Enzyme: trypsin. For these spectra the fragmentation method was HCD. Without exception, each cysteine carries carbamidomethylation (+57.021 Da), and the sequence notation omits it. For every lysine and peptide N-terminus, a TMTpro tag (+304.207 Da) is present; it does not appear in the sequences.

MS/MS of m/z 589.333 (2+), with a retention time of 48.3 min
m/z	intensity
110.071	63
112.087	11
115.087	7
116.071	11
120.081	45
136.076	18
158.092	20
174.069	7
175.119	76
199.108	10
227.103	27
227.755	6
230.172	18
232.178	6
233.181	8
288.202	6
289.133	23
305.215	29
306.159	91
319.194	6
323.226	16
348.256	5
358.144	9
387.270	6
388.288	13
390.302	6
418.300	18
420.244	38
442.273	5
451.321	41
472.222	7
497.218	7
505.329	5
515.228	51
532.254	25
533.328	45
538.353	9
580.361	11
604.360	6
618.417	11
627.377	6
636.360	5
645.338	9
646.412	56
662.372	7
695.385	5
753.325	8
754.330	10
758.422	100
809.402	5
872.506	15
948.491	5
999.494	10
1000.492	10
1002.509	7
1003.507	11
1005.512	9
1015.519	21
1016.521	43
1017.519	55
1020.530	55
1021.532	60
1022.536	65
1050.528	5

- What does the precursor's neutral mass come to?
  From (m/z − 1.00728) × 2 we get 1176.651 Da.

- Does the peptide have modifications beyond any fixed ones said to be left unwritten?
  No, none.

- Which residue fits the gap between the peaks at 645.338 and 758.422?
  gap=113.084; residue=leucine or isoleucine (L/I); residue mass=113.084

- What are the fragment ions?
  y1 175.119, y2 306.159, y4 532.254, y5 645.338, y6 758.422, b1 420.244, b2 533.328, b3 646.412, b5 872.506, y1-17 158.092, y2-17 289.133, y4-17 515.228, a2 505.329, a3 618.417, int(PE-28) 199.108, int(PE) 227.103, int(PEM) 358.144, Imm-R-17 112.087, tag ion 305.215

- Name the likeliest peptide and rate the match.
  {"DLLPEMR": 0.90}

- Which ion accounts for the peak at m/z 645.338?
  For m/z 645.338, the assignment is y5: the last 5 residues (LPEMR), charge 1+.